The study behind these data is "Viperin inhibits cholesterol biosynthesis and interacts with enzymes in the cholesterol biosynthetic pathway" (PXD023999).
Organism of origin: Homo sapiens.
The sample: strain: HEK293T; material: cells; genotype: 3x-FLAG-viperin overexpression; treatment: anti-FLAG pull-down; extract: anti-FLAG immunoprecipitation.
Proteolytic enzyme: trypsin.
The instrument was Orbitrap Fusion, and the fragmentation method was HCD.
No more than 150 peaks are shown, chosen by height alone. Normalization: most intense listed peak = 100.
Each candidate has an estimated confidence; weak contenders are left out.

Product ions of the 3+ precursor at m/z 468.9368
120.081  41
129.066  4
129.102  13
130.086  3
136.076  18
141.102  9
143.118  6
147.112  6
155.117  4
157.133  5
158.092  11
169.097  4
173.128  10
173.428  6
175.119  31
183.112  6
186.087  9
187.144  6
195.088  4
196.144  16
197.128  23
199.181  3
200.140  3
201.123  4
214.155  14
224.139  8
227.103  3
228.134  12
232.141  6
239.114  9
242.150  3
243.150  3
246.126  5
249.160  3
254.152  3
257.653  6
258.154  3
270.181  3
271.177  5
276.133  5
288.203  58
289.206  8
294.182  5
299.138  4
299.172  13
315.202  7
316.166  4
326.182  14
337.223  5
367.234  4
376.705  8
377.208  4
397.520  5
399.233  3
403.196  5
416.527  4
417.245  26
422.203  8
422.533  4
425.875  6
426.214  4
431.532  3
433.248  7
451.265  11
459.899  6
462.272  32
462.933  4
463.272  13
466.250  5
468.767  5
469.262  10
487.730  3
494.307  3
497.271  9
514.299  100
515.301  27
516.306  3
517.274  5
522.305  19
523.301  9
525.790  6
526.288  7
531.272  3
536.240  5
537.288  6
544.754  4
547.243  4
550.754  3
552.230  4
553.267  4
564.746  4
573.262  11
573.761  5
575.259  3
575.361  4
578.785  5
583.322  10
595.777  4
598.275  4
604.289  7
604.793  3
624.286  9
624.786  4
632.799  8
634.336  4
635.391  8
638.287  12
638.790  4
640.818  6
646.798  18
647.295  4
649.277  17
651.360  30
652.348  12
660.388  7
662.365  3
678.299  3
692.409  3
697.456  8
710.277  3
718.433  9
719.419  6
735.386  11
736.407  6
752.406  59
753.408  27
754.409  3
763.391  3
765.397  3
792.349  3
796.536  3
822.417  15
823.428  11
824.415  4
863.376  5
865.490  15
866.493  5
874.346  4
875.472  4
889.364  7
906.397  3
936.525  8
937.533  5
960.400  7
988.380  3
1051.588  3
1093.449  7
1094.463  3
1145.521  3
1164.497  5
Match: QLLNAITHPEIR, probability 99%
PTMs: none
Elemental formula: C62H105N19O18
Monoisotopic mass: 1403.7885 Da
Error: +0.1 ppm
Cleavages seen: 10 of 11
Protein: Dephospho-CoA kinase domain-containing protein (DCAKD, Q8WVC6)
Location: 81-92
Taxon: Homo sapiens
Precursor neutral mass: 1403.789 Da
Residues the ladder does not order: Q1-L2
Peak labels: 158.092 y1-NH3; 175.119 y1; 186.087 int NA; 200.140 int LN-CO; 214.155 a2; 224.139 b2-H2O; 227.103 int PE; 228.134 int LN; 239.114 int TH; 242.150 b2; 257.653 y4 2+; 258.154 y4 2+ M+1; 271.177 y2-NH3; 288.203 y2; 289.206 y2 M+1; 299.172 int LNA; 326.182 y5 2+; 337.223 b3-H2O; 376.705 y6 2+; 377.208 y6 2+ M+1; 399.233 y3-H2O; 417.245 y3; 433.248 y7 2+; 451.265 b4-H2O; 462.933 precursor-H2O 3+; 497.271 y4-NH3; 514.299 y4; 515.301 y4 M+1; 516.306 y4 M+2; 517.274 y9-NH3 2+; 522.305 b5-H2O; 525.790 y9 2+; 526.288 y9 2+ M+1; 634.336 y5-NH3; 635.391 b6-H2O; 651.360 y5; 752.406 y6; 753.408 y6 M+1; 754.409 y6 M+2; 865.490 y7; 866.493 y7 M+1; 936.525 y8; 937.533 y8 M+1